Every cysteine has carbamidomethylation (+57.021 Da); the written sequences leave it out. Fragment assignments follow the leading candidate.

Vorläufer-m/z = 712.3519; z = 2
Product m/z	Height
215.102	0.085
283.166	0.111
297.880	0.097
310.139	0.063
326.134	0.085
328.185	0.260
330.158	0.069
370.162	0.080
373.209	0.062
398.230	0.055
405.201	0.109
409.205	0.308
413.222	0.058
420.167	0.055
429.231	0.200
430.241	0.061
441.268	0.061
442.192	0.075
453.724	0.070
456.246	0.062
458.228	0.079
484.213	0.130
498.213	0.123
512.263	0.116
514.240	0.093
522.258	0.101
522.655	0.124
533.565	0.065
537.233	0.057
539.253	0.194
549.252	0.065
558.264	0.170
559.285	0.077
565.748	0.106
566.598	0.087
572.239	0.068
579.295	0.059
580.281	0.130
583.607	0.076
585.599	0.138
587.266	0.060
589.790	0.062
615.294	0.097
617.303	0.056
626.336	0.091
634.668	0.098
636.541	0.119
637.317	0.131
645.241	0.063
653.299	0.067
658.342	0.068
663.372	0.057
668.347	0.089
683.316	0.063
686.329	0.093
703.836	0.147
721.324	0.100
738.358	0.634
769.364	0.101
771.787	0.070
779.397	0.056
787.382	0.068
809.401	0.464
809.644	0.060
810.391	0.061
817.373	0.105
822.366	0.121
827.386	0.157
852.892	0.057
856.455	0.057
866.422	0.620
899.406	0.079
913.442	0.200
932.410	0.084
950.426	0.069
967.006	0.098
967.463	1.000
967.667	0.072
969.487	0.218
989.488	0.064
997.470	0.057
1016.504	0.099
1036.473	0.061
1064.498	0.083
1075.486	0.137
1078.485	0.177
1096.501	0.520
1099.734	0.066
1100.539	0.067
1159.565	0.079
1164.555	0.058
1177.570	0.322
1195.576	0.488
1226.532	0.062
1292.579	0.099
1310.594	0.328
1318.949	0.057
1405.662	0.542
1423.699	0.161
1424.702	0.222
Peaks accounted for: 967.46 is y9+ | 738.36 is y6+ | 866.42 is y8+ | 1096.50 is y10+ | 1195.58 is y11+ | 809.40 is y7+ | 1310.59 is y12+ | 1177.57 is y11-H2O+ | 409.21 is y3+ | 328.19 is b3+ | 1078.49 is y10-H2O+ | 558.26 is b5+ | 703.84 is prec-NH3++ | 637.32 is y5+ | 405.20 is y7++ | 769.36 is b8-H2O+ | 721.32 is y6-NH3+ | 1292.58 is y12-H2O+ | 615.29 is b6+ | 686.33 is b7+ | 215.10 is internal DV | 950.43 is y9-NH3+ | 787.38 is b8+ | 589.79 is y11-NH3++ | 997.47 is b10-H2O+
First choice: LDVETGATVEFDK
Confidence: 99%
Chemical formula: C62H98N14O24; Mass error: +1.0 ppm; Intensity explained: 47%; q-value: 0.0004

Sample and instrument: The peptides result from digestion with trypsin. Measurements were performed with timsTOF Pro as the instrument.